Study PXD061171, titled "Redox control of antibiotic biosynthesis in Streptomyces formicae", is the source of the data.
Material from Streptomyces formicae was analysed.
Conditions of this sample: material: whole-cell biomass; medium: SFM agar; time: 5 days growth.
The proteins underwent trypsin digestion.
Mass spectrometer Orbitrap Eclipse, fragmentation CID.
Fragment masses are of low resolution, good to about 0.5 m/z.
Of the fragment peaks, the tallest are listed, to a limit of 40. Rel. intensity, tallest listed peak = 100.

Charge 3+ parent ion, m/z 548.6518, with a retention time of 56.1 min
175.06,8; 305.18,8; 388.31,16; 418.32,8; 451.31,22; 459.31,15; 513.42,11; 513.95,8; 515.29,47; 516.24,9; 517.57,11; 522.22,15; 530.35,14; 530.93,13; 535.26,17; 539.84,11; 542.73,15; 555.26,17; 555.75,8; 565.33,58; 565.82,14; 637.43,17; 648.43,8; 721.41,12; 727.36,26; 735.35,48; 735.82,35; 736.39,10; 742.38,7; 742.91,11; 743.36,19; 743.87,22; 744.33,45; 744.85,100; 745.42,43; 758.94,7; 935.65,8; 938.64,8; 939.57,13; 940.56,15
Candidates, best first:
- (+304.21)-TELLRPDGSPVR [99%]
Molecular formula: C65[13C]7H123N19[15N]2O22
Calculated monoisotopic mass: 1642.9327 Da
Backbone bonds with an ion: 6 of 11
Neutral mass: 1642.934 Da
Peak identities: [(175.06, "y1"), (459.31, "b5^2+"), (515.29, "y5"), (516.24, "y5 isotope"), (535.26, "b2"), (542.73, "precursor-18^3+"), (555.26, "y10^2+"), (565.33, "b7^2+"), (637.43, "b9^2+"), (648.43, "b3"), (727.36, "y7"), (735.35, "b11^2+"), (743.36, "b4-18")]